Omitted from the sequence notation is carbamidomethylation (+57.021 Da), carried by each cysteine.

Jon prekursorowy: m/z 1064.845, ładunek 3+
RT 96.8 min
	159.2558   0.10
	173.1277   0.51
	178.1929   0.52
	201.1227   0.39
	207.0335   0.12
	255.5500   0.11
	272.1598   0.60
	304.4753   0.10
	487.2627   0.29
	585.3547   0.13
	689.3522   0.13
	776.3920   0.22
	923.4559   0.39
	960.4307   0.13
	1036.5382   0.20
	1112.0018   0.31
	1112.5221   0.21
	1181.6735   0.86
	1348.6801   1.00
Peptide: TVAISDAAQLPHDYCTTPGGTLFSTTPGGTR (confidence 0.90)
Modifications: only the fixed ones
Elemental formula: C137H214N38O48S
Theoretical neutral mass: 3191.5193 Da
Explained intensity: 64%
Bonds covered: 9 of 30
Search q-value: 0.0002
Organism: Homo sapiens
Neutral mass: 3191.513 Da
Identified fragments: [(487.2627, "y5"), (689.3522, "y7"), (776.3920, "y8"), (923.4559, "y9"), (1036.5382, "y10"), (1348.6801, "y14"), (1112.0018, "y21++"), (201.1227, "b2"), (272.1598, "b3"), (173.1277, "a2")]

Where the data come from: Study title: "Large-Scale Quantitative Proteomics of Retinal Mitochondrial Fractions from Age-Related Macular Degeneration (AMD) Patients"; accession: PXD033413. Taxon: Homo sapiens. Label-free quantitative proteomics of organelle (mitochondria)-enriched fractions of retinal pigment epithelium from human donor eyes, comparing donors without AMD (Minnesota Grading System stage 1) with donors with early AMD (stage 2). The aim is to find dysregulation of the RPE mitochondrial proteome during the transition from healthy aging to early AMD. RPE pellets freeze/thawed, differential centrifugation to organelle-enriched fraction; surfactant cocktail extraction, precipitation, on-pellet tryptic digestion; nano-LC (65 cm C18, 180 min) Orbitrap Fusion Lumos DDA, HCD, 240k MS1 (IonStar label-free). Conditions of this sample: material: retinal pigment epithelium, organelle-enriched fraction; clinical group: no AMD (Minnesota Grading System stage 1). Cleaved with trypsin. Acquired on Orbitrap Fusion Lumos.